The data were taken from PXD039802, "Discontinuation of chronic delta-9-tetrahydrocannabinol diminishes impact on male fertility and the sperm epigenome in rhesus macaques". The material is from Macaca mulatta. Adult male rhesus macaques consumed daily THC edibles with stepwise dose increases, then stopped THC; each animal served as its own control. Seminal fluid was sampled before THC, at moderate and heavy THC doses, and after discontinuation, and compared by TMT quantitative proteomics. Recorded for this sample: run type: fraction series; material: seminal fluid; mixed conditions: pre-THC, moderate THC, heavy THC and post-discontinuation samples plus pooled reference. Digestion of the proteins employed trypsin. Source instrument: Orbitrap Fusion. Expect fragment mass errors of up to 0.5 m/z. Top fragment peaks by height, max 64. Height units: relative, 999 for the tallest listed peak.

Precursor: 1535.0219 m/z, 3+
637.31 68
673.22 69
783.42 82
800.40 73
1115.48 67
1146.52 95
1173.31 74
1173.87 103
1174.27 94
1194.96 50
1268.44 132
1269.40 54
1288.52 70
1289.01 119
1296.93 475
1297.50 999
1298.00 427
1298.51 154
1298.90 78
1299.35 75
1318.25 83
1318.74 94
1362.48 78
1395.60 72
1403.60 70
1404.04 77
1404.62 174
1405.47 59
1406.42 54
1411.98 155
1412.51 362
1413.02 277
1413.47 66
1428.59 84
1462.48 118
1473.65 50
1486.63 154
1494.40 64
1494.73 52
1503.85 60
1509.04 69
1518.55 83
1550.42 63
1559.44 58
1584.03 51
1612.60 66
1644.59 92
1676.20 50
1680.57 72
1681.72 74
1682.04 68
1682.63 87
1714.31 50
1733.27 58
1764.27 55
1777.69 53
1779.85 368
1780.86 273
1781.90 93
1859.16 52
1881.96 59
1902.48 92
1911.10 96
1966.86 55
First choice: [TMTpro]-YSLDPEEIEN[Deamidated]WVTEGPSEDEAMC[Carbamidomethyl]VNC[Carbamidomethyl]QNNSYGEK[TMTpro] [0.25]; alternatively [TMTpro]-YSLDPEEIENWVTEGPSEDEAMC[Carbamidomethyl]VNC[Carbamidomethyl]Q[Deamidated]NNSYGEK[TMTpro] [0.20]; alternatively [TMTpro]-YSLDPEEIENWVTEGPSEDEAMC[Carbamidomethyl]VNC[Carbamidomethyl]QNNSYGEK[TMTpro] selected as M+1 [0.15]; alternatively [TMTpro]-YSLDPEEIENWVTEGPSEDEAMC[Carbamidomethyl]VN[Deamidated]C[Carbamidomethyl]QNNSYGEK[TMTpro] [0.10]; alternatively none of these [0.30]
Fragment annotation under the best match:
1297.50 → y20++
1412.51 → y22++
1268.44 → y19++
1911.10 → y30++
1902.48 → b30++
783.42 → b4
800.40 → y4
637.31 → y3
1115.48 → y7
1494.40 → b23++
1881.96 → b13
1733.27 → y27++